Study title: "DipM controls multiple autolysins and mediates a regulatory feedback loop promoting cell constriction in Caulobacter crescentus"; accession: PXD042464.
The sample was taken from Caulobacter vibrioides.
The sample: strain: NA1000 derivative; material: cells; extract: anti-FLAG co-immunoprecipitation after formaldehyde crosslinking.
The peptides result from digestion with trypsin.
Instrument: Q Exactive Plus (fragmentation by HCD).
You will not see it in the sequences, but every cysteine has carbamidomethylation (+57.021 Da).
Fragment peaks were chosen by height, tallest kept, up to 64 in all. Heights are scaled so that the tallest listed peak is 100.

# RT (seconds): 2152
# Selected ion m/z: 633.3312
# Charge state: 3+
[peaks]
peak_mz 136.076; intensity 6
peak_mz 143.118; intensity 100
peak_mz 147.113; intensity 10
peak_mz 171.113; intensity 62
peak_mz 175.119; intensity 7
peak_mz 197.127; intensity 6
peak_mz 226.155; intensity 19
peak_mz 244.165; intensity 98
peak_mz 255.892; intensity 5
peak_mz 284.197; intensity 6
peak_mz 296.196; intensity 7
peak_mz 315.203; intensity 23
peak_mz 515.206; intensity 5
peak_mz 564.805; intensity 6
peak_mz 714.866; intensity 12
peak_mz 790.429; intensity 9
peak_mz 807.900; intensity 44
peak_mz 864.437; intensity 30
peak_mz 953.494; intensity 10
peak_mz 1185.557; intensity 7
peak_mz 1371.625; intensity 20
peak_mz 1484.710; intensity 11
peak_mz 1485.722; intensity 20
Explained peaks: 147.113 y1, 244.165 y2, 315.203 y3, 564.805 y10 2+, 714.866 y13 2+, 807.900 y15 2+, 864.437 y16 2+, 171.113 b2, 284.197 b3, 1371.625 b13, 226.155 y2-H2O, 143.118 a2
Sequence: AVLGEGGWSQDRDVIAPK
Match probability: 0.90
Modifications: none; Molecular formula: C83H132N24O27; Monoisotopic mass: 1896.9694 Da; Precursor mass error: +1.3 ppm; Intensity explained: 82%; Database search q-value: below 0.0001; Organism: Caulobacter vibrioides; Residues the ladder does not order: A1-V2, G4-E5, G6-W8, S9-D13, V14-I15